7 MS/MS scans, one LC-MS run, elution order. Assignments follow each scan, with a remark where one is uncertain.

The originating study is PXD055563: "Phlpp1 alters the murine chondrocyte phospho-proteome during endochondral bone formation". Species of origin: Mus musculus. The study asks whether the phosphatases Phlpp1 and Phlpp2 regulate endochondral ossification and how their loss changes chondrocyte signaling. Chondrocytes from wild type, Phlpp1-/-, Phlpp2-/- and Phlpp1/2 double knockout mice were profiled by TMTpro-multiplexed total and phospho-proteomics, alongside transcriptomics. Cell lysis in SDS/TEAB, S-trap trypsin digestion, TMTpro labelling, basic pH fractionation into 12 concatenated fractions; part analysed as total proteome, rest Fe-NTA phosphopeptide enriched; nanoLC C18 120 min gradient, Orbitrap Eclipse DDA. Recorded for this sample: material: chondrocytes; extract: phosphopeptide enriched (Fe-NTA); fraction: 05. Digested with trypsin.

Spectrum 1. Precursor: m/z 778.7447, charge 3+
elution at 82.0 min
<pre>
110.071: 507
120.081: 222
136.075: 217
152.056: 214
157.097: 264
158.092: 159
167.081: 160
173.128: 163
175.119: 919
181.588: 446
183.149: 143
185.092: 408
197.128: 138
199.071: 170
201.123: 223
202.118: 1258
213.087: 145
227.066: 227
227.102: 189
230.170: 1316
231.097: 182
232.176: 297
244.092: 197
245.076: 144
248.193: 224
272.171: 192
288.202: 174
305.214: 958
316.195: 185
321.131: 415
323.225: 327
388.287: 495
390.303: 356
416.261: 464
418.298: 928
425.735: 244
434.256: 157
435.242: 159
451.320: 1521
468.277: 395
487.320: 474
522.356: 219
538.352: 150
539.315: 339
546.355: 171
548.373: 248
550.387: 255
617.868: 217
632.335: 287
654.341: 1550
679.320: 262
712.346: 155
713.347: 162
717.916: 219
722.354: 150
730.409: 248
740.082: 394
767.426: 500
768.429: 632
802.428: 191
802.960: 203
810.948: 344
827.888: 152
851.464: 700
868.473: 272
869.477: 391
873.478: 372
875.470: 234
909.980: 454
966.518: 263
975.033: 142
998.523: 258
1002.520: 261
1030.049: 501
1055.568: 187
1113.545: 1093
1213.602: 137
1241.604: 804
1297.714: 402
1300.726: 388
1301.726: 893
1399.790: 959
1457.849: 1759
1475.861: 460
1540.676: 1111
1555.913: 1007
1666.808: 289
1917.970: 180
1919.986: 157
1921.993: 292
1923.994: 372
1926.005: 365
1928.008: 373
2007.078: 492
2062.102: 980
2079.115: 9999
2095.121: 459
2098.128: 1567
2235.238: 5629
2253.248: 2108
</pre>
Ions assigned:
175.12 y1
288.20 y2
416.26 y3
632.34 y5
873.48 y7
1002.52 y8
717.92 y9++
810.95 y11++
875.47 y12++
418.30 b1
158.09 y1-NH3
909.98 y13-H3PO4++
487.32 b2-H3PO4
802.43 b5-H3PO4
617.87 b6-H3PO4++
802.96 b9-H3PO4++
975.03 b12-H3PO4++
390.30 a1
305.21 intact tag
Call: [+304.2071]-LS[+79.9663]EGEK[+304.2071]EQISEQLR (highly likely)
Error: -0.1 ppm
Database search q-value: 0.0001
Residues whose order the peaks leave open: G4-E5, Q8-I9, S10-E11

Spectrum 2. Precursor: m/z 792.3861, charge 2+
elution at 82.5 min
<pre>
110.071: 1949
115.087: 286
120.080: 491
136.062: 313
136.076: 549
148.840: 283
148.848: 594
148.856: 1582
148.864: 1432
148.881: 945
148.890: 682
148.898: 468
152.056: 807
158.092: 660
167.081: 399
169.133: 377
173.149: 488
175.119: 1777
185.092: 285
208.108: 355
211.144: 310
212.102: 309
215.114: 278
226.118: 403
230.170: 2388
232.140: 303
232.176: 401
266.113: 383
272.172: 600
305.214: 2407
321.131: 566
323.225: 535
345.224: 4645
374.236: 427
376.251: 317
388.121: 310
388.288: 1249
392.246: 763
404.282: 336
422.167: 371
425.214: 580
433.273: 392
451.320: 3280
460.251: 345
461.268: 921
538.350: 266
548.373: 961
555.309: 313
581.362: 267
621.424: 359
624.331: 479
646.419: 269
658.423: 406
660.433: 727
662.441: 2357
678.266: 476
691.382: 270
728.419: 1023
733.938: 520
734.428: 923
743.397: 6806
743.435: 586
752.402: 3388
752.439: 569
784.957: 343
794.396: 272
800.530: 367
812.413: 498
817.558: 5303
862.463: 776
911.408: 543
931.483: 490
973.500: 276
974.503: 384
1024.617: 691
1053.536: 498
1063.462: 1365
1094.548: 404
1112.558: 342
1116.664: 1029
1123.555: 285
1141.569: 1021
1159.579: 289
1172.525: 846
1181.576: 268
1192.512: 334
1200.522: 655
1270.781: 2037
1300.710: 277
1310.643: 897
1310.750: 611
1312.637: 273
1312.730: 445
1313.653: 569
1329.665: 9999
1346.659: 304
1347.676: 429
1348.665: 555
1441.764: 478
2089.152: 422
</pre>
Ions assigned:
175.12 y1
232.14 y2
345.22 y3
460.25 y4
862.46 y8
392.25 b1
555.31 b2
158.09 y1-NH3
215.11 y2-NH3
931.48 y9-H3PO4
1094.55 y10-H3PO4
624.33 b3-H3PO4
812.41 b5-H3PO4
1141.57 b8-H3PO4
743.40 p-H3PO4++
136.08 immonium Y
305.21 intact tag
Call: [+304.2071]-SYS[+79.9663]STLTDLGR (almost certain)
Error: +0.8 ppm
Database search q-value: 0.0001
Residues whose order the peaks leave open: S4-T7

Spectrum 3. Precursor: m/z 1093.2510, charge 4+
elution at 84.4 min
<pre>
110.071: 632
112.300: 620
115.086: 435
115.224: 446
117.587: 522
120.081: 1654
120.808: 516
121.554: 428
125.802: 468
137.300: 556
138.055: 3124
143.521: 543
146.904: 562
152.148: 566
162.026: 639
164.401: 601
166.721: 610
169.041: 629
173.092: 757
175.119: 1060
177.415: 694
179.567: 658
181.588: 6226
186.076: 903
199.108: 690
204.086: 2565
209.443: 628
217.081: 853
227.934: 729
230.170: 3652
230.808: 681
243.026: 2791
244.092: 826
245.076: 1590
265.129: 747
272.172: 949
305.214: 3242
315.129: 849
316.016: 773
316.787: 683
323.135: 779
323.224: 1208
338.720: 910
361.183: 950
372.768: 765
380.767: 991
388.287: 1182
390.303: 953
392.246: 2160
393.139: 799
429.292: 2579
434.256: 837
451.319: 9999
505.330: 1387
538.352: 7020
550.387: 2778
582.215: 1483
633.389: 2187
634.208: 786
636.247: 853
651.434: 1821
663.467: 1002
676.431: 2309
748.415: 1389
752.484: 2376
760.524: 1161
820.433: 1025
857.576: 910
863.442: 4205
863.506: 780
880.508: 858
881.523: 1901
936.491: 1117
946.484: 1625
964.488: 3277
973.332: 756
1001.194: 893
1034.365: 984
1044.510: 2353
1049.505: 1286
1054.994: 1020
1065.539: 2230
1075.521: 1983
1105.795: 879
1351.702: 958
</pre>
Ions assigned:
451.32 y1
538.35 y2
651.43 y3
752.48 y4
881.52 y5
392.25 b1
505.33 b2
633.39 b3
748.42 b4
863.44 b5
964.49 b6
946.48 b6-H2O
1075.52 b7-H2O
936.49 a6
315.13 int(AEN)
305.21 intact tag
Call: [+304.2071]-SLQDDTEPENGS[+79.9663]DISSAENEQTEADQATAAETLSK[+304.2071] (less likely); else [+304.2071]-SLQDDTEPENGSDIS[+79.9663]SAENEQTEADQATAAETLSK[+304.2071] (less likely); else [+304.2071]-SLQDDTEPENGSDISS[+79.9663]AENEQTEADQATAAETLSK[+304.2071] (less likely); else [+304.2071]-SLQDDTEPENGSDISSAENEQTEADQAT[+79.9663]AAETLSK[+304.2071] (less likely)

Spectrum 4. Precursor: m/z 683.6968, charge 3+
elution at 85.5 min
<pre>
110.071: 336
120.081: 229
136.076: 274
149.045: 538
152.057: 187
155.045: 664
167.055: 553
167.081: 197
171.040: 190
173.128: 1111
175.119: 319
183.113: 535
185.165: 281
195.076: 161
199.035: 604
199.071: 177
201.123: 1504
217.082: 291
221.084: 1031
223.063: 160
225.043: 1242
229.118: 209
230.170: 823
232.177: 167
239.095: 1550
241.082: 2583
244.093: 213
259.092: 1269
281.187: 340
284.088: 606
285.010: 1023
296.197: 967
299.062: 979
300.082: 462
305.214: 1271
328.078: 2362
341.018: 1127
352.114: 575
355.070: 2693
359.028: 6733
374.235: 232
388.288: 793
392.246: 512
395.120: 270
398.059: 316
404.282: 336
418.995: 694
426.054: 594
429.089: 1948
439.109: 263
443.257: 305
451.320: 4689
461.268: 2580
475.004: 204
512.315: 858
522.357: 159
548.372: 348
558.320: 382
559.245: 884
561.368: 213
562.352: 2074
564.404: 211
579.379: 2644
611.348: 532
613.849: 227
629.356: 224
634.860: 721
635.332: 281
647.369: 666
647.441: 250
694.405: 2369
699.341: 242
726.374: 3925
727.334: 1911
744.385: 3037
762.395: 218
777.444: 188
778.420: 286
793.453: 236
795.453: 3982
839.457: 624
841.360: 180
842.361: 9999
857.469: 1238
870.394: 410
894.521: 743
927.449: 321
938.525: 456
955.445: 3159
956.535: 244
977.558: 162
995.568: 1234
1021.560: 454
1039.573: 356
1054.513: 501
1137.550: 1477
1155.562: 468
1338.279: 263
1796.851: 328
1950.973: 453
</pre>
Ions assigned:
451.32 y1
579.38 y2
694.41 y3
795.45 y4
894.52 y5
995.57 y6
392.25 b1
559.25 b2
727.33 b4
842.36 b5
955.45 b6
1054.51 b7
1155.56 b8
561.37 y2-H2O
562.35 y2-NH3
777.44 y4-H2O
778.42 y4-NH3
977.56 y6-H2O
461.27 b2-H3PO4
558.32 b3-H3PO4
629.36 b4-H3PO4
744.39 b5-H3PO4
857.47 b6-H3PO4
956.54 b7-H3PO4
1137.55 b8-H2O
699.34 a4
927.45 a6
173.13 int(VT-CO)
183.11 int(VT-H2O)
199.07 int(TD-H2O)
201.12 int(VT)
217.08 int(TD)
229.12 int(DL)
244.09 int(DQ)
305.21 intact tag
Call: [+304.2071]-SS[+79.9663]PADLVTVTDQK[+304.2071] (almost certain)
Error: -0.1 ppm
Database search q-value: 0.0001
Residues whose order the peaks leave open: P3-A4

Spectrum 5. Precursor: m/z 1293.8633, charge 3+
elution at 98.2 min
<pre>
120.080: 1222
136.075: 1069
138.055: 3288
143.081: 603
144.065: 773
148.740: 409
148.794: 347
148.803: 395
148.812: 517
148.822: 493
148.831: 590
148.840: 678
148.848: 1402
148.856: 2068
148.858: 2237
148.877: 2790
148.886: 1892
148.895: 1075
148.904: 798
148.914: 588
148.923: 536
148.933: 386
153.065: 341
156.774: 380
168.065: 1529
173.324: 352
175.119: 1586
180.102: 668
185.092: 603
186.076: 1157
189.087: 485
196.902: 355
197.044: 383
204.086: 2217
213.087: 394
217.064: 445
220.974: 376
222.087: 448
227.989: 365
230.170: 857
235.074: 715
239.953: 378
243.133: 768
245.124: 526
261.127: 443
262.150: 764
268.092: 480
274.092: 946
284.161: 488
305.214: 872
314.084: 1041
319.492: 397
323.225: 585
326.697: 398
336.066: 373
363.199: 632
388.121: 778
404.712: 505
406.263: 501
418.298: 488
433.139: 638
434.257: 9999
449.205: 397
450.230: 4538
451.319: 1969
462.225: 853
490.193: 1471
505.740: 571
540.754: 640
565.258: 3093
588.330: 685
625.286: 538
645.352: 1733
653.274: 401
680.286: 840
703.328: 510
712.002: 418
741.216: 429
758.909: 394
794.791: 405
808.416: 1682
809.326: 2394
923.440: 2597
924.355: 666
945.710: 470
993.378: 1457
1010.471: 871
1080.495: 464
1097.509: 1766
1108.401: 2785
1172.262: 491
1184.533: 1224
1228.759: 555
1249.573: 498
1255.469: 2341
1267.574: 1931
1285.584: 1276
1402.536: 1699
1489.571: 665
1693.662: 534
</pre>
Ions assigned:
175.12 y1
262.15 y2
363.20 y3
450.23 y4
565.26 y5
680.29 y6
809.33 y7
924.36 y8
434.26 b1
588.33 b3
645.35 b4
808.42 b5
923.44 b6
1010.47 b7
1097.51 b8
1184.53 b9
1285.58 b10
245.12 y2-NH3
993.38 y9-H3PO4
1108.40 y10-H3PO4
1255.47 y11-H3PO4
1402.54 y12-H3PO4
1489.57 y13-H3PO4
1267.57 b10-H2O
406.26 a1
189.09 int(ST)
217.06 int(M[+15.9949]S-H2O)
235.07 int(M[+15.9949]S)
243.13 int(EL)
261.13 int(LM[+15.9949])
449.21 int(STLM[+15.9949])
490.19 int(PGGYD)
120.08 immonium F
136.08 immonium Y
305.21 intact tag
Call: [+304.2071]-EPGGYDSSSTLM[+15.9949]SSELETTSFFDS[+79.9663]DEDDSTSR (almost certain)
Error: -0.1 ppm
Residues whose order the peaks leave open: P2-G3, L11-S24

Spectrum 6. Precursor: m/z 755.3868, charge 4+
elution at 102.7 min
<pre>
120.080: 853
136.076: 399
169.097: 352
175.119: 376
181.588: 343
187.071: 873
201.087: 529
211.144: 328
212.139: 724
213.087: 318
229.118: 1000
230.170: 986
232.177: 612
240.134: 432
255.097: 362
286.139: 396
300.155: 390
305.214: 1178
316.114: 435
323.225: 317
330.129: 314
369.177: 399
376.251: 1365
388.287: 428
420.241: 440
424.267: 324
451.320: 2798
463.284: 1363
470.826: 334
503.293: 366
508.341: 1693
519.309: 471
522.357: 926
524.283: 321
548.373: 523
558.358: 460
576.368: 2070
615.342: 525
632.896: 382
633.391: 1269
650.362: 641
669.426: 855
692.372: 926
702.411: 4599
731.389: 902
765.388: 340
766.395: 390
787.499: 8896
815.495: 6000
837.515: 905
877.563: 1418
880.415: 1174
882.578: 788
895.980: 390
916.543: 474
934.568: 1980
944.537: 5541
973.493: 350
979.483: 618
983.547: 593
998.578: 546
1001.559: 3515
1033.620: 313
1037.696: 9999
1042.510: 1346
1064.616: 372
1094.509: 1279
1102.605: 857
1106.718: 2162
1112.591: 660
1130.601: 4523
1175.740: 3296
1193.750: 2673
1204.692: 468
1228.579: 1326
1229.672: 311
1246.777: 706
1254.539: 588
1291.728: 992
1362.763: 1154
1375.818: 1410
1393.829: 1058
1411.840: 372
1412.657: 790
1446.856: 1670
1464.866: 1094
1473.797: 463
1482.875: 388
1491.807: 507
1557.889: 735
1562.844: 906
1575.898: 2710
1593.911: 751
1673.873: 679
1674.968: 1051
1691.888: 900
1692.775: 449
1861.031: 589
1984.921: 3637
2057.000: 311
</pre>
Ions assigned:
451.32 y1
508.34 y2
470.83 y3++
1037.70 y4
1204.69 y5
1291.73 y6
1362.76 y7
1491.81 y8
1562.84 y9
1691.89 y10
895.98 y11++
376.25 b1
463.28 b2
576.37 b3
633.39 b4
1042.51 b7
1228.58 b9
1106.72 y5-H3PO4
1193.75 y6-H3PO4
632.90 y7-H3PO4++
1393.83 y8-H3PO4
1473.80 y8-H2O
1464.87 y9-H3PO4
1593.91 y10-H3PO4
1673.87 y10-H2O
558.36 b3-H2O
702.41 b5-H3PO4
815.50 b6-H3PO4
944.54 b7-H3PO4
1001.56 b8-H3PO4
1130.60 b9-H3PO4
1229.67 b10-H3PO4
548.37 a3
187.07 int(EG)
201.09 int(EA)
229.12 int(EV)
286.14 int(GEV)
300.16 int(LEG)
316.11 int(EGE)
330.13 int(EAE)
305.21 intact tag
Call: [+304.2071]-ASLGS[+79.9663]LEGEVEAEASS[+79.9663]PK[+304.2071]GK[+304.2071] (almost certain)
Error: -0.0 ppm
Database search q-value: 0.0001
Residues whose order the peaks leave open: S5-E7, G8-E9

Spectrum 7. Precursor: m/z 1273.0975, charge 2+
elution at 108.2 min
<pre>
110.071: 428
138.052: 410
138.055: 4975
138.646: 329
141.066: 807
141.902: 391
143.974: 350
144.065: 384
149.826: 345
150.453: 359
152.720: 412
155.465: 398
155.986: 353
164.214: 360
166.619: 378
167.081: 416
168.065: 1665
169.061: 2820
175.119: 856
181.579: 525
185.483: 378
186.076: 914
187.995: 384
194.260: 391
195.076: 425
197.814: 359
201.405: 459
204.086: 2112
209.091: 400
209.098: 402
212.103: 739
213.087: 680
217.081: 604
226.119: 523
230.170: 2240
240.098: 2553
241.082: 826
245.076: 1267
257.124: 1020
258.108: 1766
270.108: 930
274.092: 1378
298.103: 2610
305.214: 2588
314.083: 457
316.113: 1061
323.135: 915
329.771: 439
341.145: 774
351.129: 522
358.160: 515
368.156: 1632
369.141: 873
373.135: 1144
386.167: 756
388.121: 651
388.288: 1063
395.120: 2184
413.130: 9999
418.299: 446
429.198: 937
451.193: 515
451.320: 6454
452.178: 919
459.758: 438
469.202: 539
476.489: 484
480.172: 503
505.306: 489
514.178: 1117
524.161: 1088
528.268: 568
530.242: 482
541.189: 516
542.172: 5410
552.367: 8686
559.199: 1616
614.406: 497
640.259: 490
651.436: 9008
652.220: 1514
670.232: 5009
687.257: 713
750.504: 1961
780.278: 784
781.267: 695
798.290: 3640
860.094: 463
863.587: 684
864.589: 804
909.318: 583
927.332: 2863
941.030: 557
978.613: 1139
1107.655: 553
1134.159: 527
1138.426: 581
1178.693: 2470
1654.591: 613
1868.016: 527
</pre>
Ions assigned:
451.32 y1
552.37 y2
651.44 y3
750.50 y4
863.59 y5
978.61 y6
1107.66 y7
1178.69 y8
169.06 b2-H3PO4
298.10 b3-H3PO4
413.13 b4-H3PO4
542.17 b5-H3PO4
670.23 b6-H3PO4
798.29 b7-H3PO4
927.33 b8-H3PO4
217.08 int(ED-CO)
240.10 int(EQ-H2O)
245.08 int(ED)
257.12 int(QQ)
258.11 int(EQ)
316.11 int(AED)
358.16 int(EDL)
368.16 int(EQQ-H2O)
373.14 int(DEQ)
386.17 int(EQQ)
429.20 int(IAED)
305.21 intact tag
Call: [+42.0106]-S[+79.9663]GEDEQQEQTIAEDLVVTK[+304.2071] (almost certain)
Error: -0.0 ppm
Residues whose order the peaks leave open: S1-I11